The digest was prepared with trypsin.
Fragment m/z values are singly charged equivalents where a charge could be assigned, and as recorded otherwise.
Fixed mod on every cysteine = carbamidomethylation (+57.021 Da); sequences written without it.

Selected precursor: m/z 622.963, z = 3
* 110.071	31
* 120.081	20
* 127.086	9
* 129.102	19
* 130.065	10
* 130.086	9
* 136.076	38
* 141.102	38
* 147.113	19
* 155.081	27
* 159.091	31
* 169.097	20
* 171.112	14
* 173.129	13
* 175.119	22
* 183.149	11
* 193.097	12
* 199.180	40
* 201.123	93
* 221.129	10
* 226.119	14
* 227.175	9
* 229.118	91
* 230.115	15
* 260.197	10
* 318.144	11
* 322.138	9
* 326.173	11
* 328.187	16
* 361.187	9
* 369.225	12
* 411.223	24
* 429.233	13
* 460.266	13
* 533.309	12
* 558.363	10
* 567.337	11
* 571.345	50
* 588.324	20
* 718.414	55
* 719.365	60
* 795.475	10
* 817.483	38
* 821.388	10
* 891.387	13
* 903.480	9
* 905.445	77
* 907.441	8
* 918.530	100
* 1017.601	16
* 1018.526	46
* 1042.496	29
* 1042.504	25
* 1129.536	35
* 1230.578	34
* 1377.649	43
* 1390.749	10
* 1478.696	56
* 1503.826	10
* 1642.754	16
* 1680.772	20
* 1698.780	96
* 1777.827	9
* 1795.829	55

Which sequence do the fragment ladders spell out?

Precursor record: m/z 622.963 | charge 3+ | neutral mass 1865.867 Da.

Series: y; read from: C-terminus; start: water plus a proton (19.018):
y1 175.119: +156.101 = R
y3 460.266: +285.147 = perhaps E + R, or V + W (order unknown)
y4 588.324: +128.058 = Q
y5 719.365: +131.041 = M
y6 905.445: +186.080 = W
y7 1042.504: +137.059 = H
y8 1129.536: +87.032 = S
y9 1230.578: +101.042 = T
y10 1377.649: +147.071 = F
y11 1478.696: +101.047 = T
y13 1698.780: +220.084 = perhaps G + Y (order unknown)
y14 1795.829: +97.049 = P
From the final y ion to the full peptide (MH+): 71.05 = A

With a proton (1.007) as the starting point, the b ladder from the N-terminus reads:
b2 169.097: +168.090 = perhaps A + P (order unknown)
b3 226.119: +57.022 = G

Given the precursor mass, the b ion at 226.119 and the y ion at 1478.696 break bonds that are 163.07 apart: Y

The steps fix APGYTFTSHWMQ[285.147 Da]R, where a mass stands for residues that they leave open.

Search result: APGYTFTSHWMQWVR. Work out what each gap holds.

The gap of 285.147 is WV, calculated 285.148.
The whole peptide comes to 1865.867 Da, against 1865.867 measured.

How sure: firm, 99%
Marked peaks:
- 1698.78: y13
- 905.45: y6
- 719.37: y5
- 1478.70: y11
- 1795.83: y14
- 1377.65: y10
- 141.10: a2
- 136.08: imm(Y)
- 1129.54: y8
- 1230.58: y9
- 110.07: imm(H)
- 159.09: imm(W)
- 155.08: internal-PG
- 1042.50: y7
- 175.12: y1
- 169.10: b2
- 1680.77: y13-18
- 120.08: imm(F)
- 588.32: y4
- 226.12: b3
- 460.27: y3
- 318.14: internal-PGY
- 821.39: y12^2
- 1777.83: y14-18
- 127.09: internal-PG-28
- 322.14: internal-GYT